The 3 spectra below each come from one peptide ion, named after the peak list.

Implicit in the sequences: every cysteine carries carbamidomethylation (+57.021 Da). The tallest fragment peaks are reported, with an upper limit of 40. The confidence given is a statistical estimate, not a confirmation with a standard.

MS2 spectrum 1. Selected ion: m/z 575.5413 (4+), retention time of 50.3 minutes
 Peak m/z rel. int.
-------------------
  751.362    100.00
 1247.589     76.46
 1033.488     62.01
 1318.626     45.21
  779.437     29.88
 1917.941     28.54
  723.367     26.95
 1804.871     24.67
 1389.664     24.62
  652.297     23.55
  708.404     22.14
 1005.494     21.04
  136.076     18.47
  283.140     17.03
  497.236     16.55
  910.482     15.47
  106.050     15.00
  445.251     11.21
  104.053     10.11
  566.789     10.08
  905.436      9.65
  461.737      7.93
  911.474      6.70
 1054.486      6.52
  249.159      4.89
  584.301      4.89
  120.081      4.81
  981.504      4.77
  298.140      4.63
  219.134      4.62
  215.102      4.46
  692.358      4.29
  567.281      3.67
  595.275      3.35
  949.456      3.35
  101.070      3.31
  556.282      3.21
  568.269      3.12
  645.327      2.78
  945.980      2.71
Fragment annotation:
b6: 751.36
b11: 1247.59
b9: 1033.49
b12: 1318.63
y7: 779.44
b18: 1917.94
a6: 723.37
b17: 1804.87
b13: 1389.66
b5: 652.30
y6: 708.40
y19-H2O++: 1005.49
imm(Y): 136.08
internal-PGQ: 283.14
internal-PGQVD: 497.24
y8: 910.48
y1: 106.05
imm(M): 104.05
b10++: 566.79
b8: 905.44
y11++: 584.30
y9: 981.50
b4++: 298.14
y2: 219.13
internal-VD: 215.10
a4: 567.28
b4: 595.28
imm(Q): 101.07
internal-PGQVDA: 568.27
Hits:
  RDWHGVPGQVDAAMAGRIYIS, almost certain, 99%
Calculated monoisotopic mass: 2298.1328 Da
Intensity explained: 92%
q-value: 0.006
Taxon: Homo sapiens
Order taken from the database: R1-H4, P7-G8, G16-R17

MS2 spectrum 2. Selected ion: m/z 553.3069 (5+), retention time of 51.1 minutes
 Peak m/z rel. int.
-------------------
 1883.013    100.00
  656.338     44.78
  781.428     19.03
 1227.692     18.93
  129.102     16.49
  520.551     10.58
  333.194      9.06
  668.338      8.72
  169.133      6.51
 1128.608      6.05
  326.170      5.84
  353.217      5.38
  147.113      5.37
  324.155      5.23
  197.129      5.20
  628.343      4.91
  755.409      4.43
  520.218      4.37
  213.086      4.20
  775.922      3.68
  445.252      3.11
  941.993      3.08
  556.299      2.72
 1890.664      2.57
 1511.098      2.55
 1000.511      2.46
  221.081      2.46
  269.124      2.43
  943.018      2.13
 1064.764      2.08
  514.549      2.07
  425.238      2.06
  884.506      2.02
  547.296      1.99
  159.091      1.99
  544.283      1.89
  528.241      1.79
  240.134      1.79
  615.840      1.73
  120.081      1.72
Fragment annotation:
y16: 1883.01
y5: 656.34
b7: 781.43
y1-H2O: 129.10
y2: 333.19
b6: 668.34
internal-PV-CO: 169.13
internal-PDL: 326.17
y1: 147.11
internal-PPE: 324.16
internal-PV: 197.13
y16+++: 628.34
y6: 755.41
internal-PD: 213.09
internal-PGN: 269.12
internal-VPDL: 425.24
imm(W): 159.09
internal-PGNFK: 544.28
imm(F): 120.08
Hits:
  MKPVPDLVPGNFKSQLQKVPPEWK, highly likely, 90%
Calculated monoisotopic mass: 2761.4989 Da
Intensity explained: 75%
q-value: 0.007
Taxon: Homo sapiens
Order taken from the database: M1-D6, P9-K18, P20-E22

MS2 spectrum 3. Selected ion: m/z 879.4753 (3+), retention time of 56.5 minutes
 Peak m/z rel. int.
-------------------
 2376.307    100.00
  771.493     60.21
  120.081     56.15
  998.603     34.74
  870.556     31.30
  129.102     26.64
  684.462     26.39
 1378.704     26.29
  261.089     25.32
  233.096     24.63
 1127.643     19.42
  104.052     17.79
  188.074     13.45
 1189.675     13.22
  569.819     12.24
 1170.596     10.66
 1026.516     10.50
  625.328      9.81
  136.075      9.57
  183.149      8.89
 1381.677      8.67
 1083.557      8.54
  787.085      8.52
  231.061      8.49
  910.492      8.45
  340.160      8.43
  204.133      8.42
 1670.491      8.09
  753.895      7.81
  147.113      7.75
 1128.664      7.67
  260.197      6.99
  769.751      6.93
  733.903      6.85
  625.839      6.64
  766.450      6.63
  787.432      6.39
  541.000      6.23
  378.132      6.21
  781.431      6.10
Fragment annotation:
y22: 2376.31
y7: 771.49
y9: 998.60
y8: 870.56
y1-H2O: 129.10
y6: 684.46
b2: 261.09
a2: 233.10
y10: 1127.64
imm(M): 104.05
b11: 1170.60
b9: 1026.52
b12-H2O++: 625.33
b13: 1381.68
internal-PNQ: 340.16
y14-NH3++: 753.90
y1: 147.11
y2: 260.20
y13++: 733.90
Hits:
  MEPLGRQLTSGPNQEQVSPLTLLK, highly likely, 90%
Calculated monoisotopic mass: 2635.4003 Da
Intensity explained: 65%
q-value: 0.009
Taxon: Homo sapiens
Order taken from the database: M1-E2, P3-T9, S10-G11, P12-N13, P19-L22

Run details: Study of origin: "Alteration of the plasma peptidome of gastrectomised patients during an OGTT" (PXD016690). Organism: Homo sapiens. The peptides were analyzed without enzymatic digestion. The instrument used was Q Exactive.